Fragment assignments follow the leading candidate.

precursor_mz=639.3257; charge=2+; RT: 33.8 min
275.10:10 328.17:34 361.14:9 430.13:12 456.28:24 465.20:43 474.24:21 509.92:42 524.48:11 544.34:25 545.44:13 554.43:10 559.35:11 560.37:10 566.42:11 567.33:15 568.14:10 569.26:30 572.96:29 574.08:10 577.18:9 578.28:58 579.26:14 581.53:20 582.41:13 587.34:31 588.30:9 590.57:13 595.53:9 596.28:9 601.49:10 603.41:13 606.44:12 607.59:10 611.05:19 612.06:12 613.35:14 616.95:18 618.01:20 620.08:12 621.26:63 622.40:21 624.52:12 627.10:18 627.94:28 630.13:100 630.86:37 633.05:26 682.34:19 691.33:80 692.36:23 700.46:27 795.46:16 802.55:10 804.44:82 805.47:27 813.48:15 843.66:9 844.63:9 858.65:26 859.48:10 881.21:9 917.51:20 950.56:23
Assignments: 328.17 -> y3, 465.20 -> y4, 578.28 -> y5, 691.33 -> y6, 804.44 -> y7, 917.51 -> y8, 509.92 -> y9(2+), 567.33 -> y10(2+), 361.14 -> b4, 474.24 -> b5, 587.34 -> b6, 700.46 -> b7, 813.48 -> b8, 950.56 -> b9, 456.28 -> b5-18, 569.26 -> b6-18, 795.46 -> b8-18, 630.13 -> precursor-18(2+), 579.26 -> y5 13C, 588.30 -> b6 13C, 692.36 -> y6 13C, 805.47 -> y7 13C
Proposed peptide: SGDTLLLLHHGD 0.90
Mods: none | Calculated monoisotopic mass: 1276.6412 Da | Error: -3.4 ppm | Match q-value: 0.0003 | Precursor neutral mass: 1276.637 Da

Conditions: Measured on Orbitrap Fusion ETD (CID). Fragment tolerance: 0.5 m/z. The peptides are synthetic standards.